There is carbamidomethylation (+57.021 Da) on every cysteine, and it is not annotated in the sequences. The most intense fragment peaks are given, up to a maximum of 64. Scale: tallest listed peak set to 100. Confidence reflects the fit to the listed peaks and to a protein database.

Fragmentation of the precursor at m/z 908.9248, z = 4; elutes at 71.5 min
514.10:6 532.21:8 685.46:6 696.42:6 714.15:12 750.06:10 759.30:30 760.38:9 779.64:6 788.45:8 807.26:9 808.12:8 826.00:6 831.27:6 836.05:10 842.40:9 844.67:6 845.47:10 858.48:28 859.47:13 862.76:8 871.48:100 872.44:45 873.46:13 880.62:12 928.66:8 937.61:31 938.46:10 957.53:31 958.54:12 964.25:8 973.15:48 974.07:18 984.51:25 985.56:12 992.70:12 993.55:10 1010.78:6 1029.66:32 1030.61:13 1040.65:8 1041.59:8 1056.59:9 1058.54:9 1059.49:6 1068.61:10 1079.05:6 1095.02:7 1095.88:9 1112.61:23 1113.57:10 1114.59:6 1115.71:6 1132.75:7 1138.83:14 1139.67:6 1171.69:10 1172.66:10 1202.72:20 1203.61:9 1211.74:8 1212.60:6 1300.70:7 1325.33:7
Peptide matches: {"[+27.9949]-KLEDAEKEEEQSMLAMEDEGTVQLPLEGHYR": 0.60, "K[+27.9949]LEDAEKEEEQSMLAMEDEGTVQLPLEGHYR": 0.15}
These differ only in where the modification sits.
Fragment assignments under the best match: [(532.21, "y4"), (871.48, "y7"), (984.51, "y8"), (1112.61, "y9"), (685.46, "y12++"), (750.06, "y13++"), (937.61, "y16++"), (973.15, "y17++"), (1029.66, "y18++"), (1095.02, "y19++"), (1138.83, "y20++"), (1040.65, "y27+++"), (1079.05, "y28+++"), (842.40, "b7"), (788.45, "b13++"), (880.62, "b15++"), (1132.75, "b19++"), (1325.33, "b23++"), (696.42, "b6-H2O"), (1202.72, "y21++ or b21-H2O++"), (1211.74, "y10 or b21++"), (872.44, "y7 13C"), (985.56, "y8 13C"), (1113.57, "y9 13C")]

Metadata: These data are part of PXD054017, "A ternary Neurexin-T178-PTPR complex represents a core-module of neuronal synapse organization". Species in the dataset: Mus musculus and Rattus norvegicus. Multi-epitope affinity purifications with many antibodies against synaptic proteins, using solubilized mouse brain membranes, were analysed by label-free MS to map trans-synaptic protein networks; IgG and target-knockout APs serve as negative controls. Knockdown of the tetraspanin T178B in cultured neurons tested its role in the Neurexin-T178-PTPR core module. Conditions of this sample: material: brain membrane fraction; treatment: affinity purification with anti-TAFA2; method: Orbitrap Elite, CID top10. Proteins were proteolysed with trypsin. Spectra were acquired by CID fragmentation. Expect fragment mass errors of up to 0.5 m/z.